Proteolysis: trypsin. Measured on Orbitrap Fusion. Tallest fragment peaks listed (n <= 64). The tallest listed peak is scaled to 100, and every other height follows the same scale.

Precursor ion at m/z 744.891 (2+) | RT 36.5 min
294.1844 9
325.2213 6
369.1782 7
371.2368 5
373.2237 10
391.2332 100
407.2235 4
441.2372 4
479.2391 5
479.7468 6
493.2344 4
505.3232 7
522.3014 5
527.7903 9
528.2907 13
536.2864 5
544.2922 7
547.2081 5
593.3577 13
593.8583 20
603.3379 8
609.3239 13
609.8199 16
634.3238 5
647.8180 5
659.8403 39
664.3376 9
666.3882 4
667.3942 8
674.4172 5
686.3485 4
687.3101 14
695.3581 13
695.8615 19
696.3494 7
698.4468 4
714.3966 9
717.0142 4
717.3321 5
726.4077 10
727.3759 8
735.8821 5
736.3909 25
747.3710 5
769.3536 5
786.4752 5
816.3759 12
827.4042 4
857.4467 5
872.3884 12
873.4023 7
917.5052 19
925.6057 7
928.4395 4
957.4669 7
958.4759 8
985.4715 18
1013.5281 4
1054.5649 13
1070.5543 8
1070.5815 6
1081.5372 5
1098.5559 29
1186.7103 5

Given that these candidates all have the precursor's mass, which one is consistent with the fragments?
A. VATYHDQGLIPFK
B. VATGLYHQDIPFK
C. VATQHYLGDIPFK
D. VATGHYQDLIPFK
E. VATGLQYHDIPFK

Answer: A (VATYHDQGLIPFK). Matched b and y ions by option: 14 for A, 8 for B, 9 for C, 9 for D and 8 for E.

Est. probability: 99%
What each peak is: y(2) at 294.1844, y(3) at 391.2332, y(6) at 674.4172, y(8) at 917.5052, y(9) at 1054.5649, y(9)^2 at 527.7903, y(10)^2 at 609.3239, y(11)^2 at 659.8403, y(12)^2 at 695.3581, b(6) at 687.3101, b(8) at 872.3884, b(9) at 985.4715, b(9)^2 at 493.2344, b(10) at 1098.5559, y(3)-18 at 373.2237, y(12)-18^2 at 686.3485, b(10)-17 at 1081.5372, a(10) at 1070.5543, prec-18^2 at 735.8821, prec-17^2 at 736.3909, y(10)^2 13C at 609.8199, y(12)^2 13C at 695.8615